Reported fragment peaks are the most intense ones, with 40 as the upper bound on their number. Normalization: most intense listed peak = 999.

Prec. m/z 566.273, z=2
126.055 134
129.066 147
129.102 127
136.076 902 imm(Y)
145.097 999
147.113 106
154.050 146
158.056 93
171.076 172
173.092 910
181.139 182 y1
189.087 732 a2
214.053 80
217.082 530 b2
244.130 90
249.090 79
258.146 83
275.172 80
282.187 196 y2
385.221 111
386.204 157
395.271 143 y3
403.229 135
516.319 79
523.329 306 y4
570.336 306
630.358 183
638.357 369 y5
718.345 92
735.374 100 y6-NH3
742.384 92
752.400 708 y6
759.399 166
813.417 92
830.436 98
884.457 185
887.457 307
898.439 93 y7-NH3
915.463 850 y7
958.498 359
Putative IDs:
1. SEYNDQLTR(+6) (0.99)
Modifications: a heavy SILAC label on R9
Formula: C40[13C]6H72N14O19
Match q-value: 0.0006
Protein match: Carnitine O-palmitoyltransferase 2, mitochondrial (CPT2, P23786)
Residues: 143-151
Neutral mass: 1130.531 Da

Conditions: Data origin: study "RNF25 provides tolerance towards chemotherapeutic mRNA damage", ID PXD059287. Organism of origin: Homo sapiens. SILAC HAP1 lysates (RIPA, 500 mM NaCl, sonication) pooled 1:1:1, acetone precipitated, trypsin digested; diGly antibody or TiO2 enrichment, SCX fractionation, StageTips; nanoLC C18 55 cm, DDA top15 HCD on Orbitrap. Sample details: strain: HAP1; material: cells; dose: 5 µM; time: 4 hours; extract: diGly (ubiquitin remnant) peptide enrichment. enzyme=trypsin. Recorded with HCD fragmentation (instrument: Q Exactive Plus).